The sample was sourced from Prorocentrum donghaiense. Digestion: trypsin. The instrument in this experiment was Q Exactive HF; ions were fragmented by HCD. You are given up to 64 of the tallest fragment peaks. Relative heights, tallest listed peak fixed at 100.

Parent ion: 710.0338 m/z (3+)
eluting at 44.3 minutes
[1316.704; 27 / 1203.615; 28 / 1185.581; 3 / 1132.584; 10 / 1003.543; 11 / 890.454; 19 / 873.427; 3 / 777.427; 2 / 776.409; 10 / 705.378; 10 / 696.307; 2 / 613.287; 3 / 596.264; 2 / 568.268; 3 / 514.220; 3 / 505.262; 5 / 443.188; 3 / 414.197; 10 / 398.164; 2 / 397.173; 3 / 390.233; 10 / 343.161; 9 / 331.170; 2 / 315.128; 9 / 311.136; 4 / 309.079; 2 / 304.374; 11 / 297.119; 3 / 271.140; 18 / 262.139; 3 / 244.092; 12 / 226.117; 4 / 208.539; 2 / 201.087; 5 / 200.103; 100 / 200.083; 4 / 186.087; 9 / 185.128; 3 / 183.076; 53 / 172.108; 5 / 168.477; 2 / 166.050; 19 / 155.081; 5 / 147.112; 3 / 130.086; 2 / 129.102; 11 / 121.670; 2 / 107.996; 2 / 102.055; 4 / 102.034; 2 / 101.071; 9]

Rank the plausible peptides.
AQAQANEVIAEINASIDKDK
Confidence in the match: very high

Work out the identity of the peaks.
y1 (147.112) | y2 (262.139) | y3 (390.233) | y4 (505.262) | y6 (705.378) | y7 (776.409) | y8 (890.454) | y9 (1003.543) | y10 (1132.584) | y11 (1203.615) | y12 (1316.704) | b2 (200.103) | b3 (271.140) | y1-H2O (129.102) | y1-NH3 (130.086) | y8-NH3 (873.427) | b2-NH3 (183.076) | a2 (172.108) | int(IA) (185.128) | int(AN) (186.087) | int(AE) (201.087) | int(NE) (244.092) | int(ANE-H2O) (297.119) | int(ANE) (315.128) | int(NEV) (343.161) | int(ANEV) (414.197) | int(QANE) (443.188) | imm Q (101.071) | imm E (102.055)

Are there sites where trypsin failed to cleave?
The enzyme failed to cut after K18, giving a count of 1.

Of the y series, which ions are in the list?
y1, y2, y3, y4, y6, y7, y8, y9, y10, y11 and y12.

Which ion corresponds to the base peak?
mz=200.103; ion=b2; description=the first 2 residues (AQ), charge 1+